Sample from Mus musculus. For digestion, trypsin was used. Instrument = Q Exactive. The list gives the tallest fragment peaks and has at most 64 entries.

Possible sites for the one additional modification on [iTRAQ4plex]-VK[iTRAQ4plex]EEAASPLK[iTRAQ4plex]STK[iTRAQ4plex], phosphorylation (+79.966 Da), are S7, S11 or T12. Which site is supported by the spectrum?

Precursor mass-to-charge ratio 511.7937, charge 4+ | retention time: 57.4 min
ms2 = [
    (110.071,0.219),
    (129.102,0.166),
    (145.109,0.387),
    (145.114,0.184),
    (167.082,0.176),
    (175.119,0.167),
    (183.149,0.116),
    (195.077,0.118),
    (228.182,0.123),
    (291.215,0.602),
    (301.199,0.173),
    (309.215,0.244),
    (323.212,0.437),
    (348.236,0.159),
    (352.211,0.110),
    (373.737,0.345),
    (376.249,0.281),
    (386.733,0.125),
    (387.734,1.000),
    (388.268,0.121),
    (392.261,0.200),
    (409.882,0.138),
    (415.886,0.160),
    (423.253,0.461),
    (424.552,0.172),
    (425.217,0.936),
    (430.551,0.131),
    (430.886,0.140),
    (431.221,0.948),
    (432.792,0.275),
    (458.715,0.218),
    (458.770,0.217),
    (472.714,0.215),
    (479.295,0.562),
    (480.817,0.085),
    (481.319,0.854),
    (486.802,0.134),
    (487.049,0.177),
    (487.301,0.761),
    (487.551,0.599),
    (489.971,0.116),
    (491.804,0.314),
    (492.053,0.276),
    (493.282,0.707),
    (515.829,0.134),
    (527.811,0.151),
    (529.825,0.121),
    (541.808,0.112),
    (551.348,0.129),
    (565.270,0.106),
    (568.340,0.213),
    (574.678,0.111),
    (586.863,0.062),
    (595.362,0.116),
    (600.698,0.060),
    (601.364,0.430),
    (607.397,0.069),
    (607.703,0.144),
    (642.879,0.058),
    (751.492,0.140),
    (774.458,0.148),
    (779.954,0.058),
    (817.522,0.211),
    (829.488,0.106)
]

It is on S7, making the peptide [iTRAQ4plex]-VK[iTRAQ4plex]EEAAS[Phospho]PLK[iTRAQ4plex]STK[iTRAQ4plex]. y4²⁺ at 376.249, y3 at 479.295 and y6²⁺ at 481.319 can be explained by S7 but not by S11. S7 accounts for y4²⁺ at 376.249, y3 at 479.295 and y6²⁺ at 481.319, which T12 cannot do.

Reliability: 0.99
Annotated peaks: 145.109 whole tag | 291.215 y1 | 323.212 b3²⁺ | 376.249 y4²⁺ | 387.734 b4²⁺ | 392.261 y2 | 423.253 b5²⁺ | 432.792 y5²⁺ | 458.770 b6²⁺ | 479.295 y3 | 481.319 y6²⁺ | 487.301 precursor-H3PO4⁴⁺ | 487.551 precursor-H3PO4⁴⁺ 13C | 493.282 b7-H3PO4²⁺ | 515.829 y7-H3PO4²⁺ | 541.808 b8-H3PO4²⁺ | 551.348 y8-H3PO4²⁺ | 586.863 y9-H3PO4²⁺ | 751.492 y4 | 774.458 b4